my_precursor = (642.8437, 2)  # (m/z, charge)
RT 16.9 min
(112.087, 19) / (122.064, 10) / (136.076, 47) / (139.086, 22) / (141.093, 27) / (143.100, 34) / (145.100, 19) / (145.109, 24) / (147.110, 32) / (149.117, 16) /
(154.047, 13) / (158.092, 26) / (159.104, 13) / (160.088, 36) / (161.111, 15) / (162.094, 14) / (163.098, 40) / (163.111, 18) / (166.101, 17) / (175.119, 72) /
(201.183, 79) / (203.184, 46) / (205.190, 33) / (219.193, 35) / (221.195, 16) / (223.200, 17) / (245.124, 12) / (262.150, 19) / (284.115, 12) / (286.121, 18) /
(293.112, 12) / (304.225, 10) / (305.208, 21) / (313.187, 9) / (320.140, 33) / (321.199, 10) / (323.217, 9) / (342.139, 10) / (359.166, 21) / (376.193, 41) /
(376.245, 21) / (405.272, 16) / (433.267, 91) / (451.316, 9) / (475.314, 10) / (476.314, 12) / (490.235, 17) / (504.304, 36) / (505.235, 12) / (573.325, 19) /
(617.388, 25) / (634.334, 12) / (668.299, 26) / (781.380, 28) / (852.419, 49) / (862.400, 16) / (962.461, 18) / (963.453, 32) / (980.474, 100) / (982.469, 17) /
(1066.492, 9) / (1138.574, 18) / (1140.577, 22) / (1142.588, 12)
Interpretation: [iTRAQ8plex]-QALYENSR (prob. 0.99)
Modified residues: an iTRAQ 8-plex tag on the N-terminus; Matched intensity: 35%; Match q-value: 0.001; Observed mass: 1283.673 Da
Assigned peaks: 175.119 (y1), 262.150 (y2), 376.193 (y3), 505.235 (y4), 668.299 (y5), 781.380 (y6), 852.419 (y7), 433.267 (b1), 504.304 (b2), 617.388 (b3), 158.092 (y1-NH3), 245.124 (y2-NH3), 359.166 (y3-NH3), 405.272 (a1), 476.314 (a2), 634.334 (parent-NH3 2+), 112.087 (Imm-R-NH3), 136.076 (Imm-Y)

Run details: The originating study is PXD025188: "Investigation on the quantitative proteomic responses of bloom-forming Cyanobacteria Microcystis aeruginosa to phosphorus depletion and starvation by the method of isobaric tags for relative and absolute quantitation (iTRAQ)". organism=Microcystis aeruginosa. Experimental condition: strain: FACHB-905; material: cells; medium: BG-11 with varied phosphorus; time: 7 days; mixed conditions: phosphorus 5.4 mg/L (2 replicates), 0.054 mg/L (3 replicates), 0 mg/L (3 replicates); fraction: SCX fraction 7. Protease: trypsin. Instrument: Q Exactive HF; fragmentation: HCD.